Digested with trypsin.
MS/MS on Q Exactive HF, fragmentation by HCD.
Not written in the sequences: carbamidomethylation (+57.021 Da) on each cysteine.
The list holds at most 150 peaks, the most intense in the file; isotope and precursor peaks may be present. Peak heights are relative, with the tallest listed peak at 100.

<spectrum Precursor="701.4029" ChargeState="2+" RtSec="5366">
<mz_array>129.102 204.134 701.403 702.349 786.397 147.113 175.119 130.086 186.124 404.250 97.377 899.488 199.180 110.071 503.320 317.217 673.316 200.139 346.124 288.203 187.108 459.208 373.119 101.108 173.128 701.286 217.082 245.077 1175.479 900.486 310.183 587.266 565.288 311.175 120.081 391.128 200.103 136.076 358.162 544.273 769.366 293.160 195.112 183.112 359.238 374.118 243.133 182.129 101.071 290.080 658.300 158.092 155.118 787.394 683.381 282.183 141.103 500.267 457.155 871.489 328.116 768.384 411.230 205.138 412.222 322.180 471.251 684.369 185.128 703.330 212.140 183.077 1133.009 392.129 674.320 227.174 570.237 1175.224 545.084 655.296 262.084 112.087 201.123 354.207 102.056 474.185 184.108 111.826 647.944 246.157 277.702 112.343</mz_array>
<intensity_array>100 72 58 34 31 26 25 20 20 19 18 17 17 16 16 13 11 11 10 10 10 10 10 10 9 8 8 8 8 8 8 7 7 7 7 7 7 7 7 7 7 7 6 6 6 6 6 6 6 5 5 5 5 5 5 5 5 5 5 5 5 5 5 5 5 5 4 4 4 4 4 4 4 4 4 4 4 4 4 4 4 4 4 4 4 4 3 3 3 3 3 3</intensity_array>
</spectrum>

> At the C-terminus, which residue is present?
K = lysine.

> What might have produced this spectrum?
KAQTDELIVSIGK (confidence 99%)

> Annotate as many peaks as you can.
101.07 Q immonium; 101.11 a1; 102.06 E immonium; 129.10 y1-H2O; 130.09 y1-NH3; 147.11 y1; 182.13 b2-H2O; 183.11 b2-NH3; 186.12 y2-H2O; 187.11 y2-NH3; 200.14 b2; 204.13 y2; 205.14 y2 M+1; 310.18 b3-H2O; 311.18 b3-NH3; 317.22 y3; 328.12 int TDE-H2O; 346.12 int TDE; 358.16 int DEL; 404.25 y4; 411.23 b4-H2O; 412.22 b4-NH3; 459.21 int TDEL; 474.19 int QTDE; 503.32 y5; 544.27 b5; 655.30 b6-H2O; 673.32 b6; 674.32 b6 M+1; 701.40 prec²⁺; 768.38 b7-H2O; 769.37 b7-NH3; 786.40 b7; 787.39 b7 M+1; 871.49 a8; 899.49 b8; 900.49 b8 M+1